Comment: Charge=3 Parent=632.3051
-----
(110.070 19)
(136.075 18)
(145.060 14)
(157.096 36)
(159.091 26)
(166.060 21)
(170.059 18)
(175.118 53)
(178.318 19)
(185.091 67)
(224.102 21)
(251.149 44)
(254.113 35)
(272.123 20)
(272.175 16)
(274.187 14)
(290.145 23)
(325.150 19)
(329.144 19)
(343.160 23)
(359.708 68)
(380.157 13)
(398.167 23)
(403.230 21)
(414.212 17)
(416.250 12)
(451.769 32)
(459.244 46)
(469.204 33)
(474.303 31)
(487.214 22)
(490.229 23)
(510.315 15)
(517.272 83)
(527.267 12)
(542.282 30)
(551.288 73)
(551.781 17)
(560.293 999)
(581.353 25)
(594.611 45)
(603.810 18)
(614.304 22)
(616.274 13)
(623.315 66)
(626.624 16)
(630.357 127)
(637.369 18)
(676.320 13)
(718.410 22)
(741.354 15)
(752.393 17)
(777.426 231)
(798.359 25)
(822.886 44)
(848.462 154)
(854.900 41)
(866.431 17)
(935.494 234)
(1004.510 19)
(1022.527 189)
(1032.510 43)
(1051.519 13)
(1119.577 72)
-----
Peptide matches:
1. IHYC[Nethylmaleimide]ISC[Trioxidation]AIHAHVVR	toss-up, 40%
Interpreted peaks: imm(H) at 110.07 | imm(Y) at 136.08 | y1 at 175.12 | b2 at 251.15 | y2 at 274.19 | y6^2 at 359.71 | b3 at 414.21 | y7^2 at 416.25 | y8^2 at 451.77 | y4 at 510.32 | y9^2 at 527.27 | y5 at 581.35 | y14^3 at 594.61 | precursor-NH3^3 at 626.62 | y6 at 718.41 | y12^2 at 741.35 | y13^2 at 822.89

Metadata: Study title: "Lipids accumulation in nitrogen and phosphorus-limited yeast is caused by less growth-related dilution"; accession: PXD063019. The study covers Yarrowia lipolytica and Rhodotorula toruloides. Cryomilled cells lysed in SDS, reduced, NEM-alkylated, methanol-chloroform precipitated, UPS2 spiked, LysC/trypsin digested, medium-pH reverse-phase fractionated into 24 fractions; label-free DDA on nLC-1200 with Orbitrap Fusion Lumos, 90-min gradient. Digest: trypsin. Fragmentation: HCD.